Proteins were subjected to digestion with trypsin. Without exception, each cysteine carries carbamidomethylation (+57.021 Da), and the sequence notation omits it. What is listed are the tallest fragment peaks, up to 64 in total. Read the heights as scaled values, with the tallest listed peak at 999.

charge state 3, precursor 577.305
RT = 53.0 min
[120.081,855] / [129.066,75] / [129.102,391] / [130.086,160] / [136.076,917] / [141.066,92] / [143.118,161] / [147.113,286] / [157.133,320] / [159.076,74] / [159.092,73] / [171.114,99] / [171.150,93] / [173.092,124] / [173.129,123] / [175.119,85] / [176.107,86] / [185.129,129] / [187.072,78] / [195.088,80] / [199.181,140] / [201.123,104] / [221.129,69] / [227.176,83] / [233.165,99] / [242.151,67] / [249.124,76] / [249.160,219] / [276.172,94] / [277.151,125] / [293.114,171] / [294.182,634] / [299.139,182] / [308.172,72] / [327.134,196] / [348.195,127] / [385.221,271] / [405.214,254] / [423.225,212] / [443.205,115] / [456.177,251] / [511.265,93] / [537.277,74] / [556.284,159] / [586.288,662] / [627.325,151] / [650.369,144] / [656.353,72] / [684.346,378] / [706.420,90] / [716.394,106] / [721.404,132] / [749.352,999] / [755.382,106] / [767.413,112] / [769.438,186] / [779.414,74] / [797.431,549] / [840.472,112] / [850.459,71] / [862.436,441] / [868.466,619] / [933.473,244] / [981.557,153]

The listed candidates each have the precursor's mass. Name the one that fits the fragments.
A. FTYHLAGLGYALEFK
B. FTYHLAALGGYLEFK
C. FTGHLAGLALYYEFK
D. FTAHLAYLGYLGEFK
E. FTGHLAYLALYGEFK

Pick C, FTGHLAGLALYYEFK. The number of matched b and y ions is 4 for A, 4 for B, 15 for C, 4 for D and 7 for E.

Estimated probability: 0.99
Fragment ions:
  749.352 y5
  136.076 immonium Y
  120.081 immonium F
  586.288 y4
  294.182 y2
  868.466 b9
  797.431 b8
  862.436 y6
  129.102 y1-H2O
  684.346 b7
  157.133 internal LA-CO
  147.113 y1
  405.214 y3-H2O
  456.177 internal YYE
  933.473 y7
  423.225 y3
  327.134 internal YY
  769.438 a8
  299.139 internal YY-CO
  293.114 internal YE
  143.118 internal GL-CO
  130.086 y1-NH3
  556.284 b5
  981.557 b10
  627.325 b6
  185.129 internal LA
  443.205 b4
  840.472 a9
  171.114 internal GL
  276.172 y2-H2O
  141.066 internal TG-H2O
  195.088 internal GH
  249.124 b2
  129.066 internal AG
  159.076 internal TG
  779.414 b8-H2O
  656.353 a7
  308.172 internal GHL
  850.459 b9-H2O
  221.129 a2
  242.151 internal LAG